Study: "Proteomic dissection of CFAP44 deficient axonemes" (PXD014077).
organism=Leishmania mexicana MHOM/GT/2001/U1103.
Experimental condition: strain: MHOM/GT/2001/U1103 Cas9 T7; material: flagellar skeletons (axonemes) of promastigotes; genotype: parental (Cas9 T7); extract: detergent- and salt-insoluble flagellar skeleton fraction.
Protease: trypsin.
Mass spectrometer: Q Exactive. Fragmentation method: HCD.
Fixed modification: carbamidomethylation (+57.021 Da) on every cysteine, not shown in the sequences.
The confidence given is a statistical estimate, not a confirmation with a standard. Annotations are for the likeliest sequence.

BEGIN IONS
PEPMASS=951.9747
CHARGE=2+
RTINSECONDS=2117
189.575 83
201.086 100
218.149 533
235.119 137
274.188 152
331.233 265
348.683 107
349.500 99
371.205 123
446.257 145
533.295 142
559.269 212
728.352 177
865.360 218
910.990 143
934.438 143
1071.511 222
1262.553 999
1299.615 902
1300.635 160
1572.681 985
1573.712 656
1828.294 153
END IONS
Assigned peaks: 201.086 b2; 218.149 y2; 331.233 y3; 446.257 y4; 533.295 y5; 728.352 b6; 1071.511 b9; 1299.615 b11
Match: AEEELRQSQLDASDLAK, 99%
Elemental formula: C78H131N23O32; Monoisotopic mass: 1901.9330 Da; Precursor mass error: +0.9 ppm; Intensity explained: 36%; Bonds covered: 8 of 16; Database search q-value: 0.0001; Source protein: Paraflagellar rod protein 2C (LMXM_16_1430, E9AQV6); Location: 228-244; Neutral mass: 1901.935 Da; Order not fixed by the main ion series: A1-E2, E3-R6, Q7-Q9, L10-D11, A16-K17